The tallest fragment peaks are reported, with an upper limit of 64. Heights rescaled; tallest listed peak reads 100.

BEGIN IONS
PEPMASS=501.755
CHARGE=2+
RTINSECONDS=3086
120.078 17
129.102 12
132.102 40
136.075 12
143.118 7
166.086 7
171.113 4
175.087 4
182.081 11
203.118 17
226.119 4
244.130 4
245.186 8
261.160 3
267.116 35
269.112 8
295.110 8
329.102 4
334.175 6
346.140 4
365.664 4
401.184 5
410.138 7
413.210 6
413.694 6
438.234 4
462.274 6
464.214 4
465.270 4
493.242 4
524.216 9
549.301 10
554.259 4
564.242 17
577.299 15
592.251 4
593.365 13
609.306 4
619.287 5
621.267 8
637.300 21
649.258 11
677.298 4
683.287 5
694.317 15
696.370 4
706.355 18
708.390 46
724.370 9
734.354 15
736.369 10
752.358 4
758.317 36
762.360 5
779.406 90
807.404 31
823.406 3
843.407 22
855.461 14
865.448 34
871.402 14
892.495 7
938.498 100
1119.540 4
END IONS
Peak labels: 132.102 is y1; 245.186 is y2; 465.270 is y4; 593.365 is y5; 708.390 is y6; 855.461 is y7; 295.110 is b2; 410.138 is b3; 758.317 is b6; 871.402 is b7; 346.140 is b3-CH4SO; 637.300 is b5-CH4SO; 683.287 is b5-H2O; 694.317 is b6-CH4SO; 807.404 is b7-CH4SO; 267.116 is a2; 843.407 is a7; 493.242 is precursor-NH3²⁺; 334.175 is internal YGL; 462.274 is internal KYGL; 464.214 is internal DKYG; 554.259 is internal FDKY; 136.075 is imm Y
Peptide: M[Oxidation]FDKYGLL - 99%
Modified residues: oxidation on M1
Cleavages seen: 6 of 7
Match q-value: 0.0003
Species: Homo sapiens

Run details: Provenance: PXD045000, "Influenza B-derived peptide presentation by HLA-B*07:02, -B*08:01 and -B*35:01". Sample origin: Homo sapiens. Prep note: protease digestion skipped. Which instrument? Q Exactive.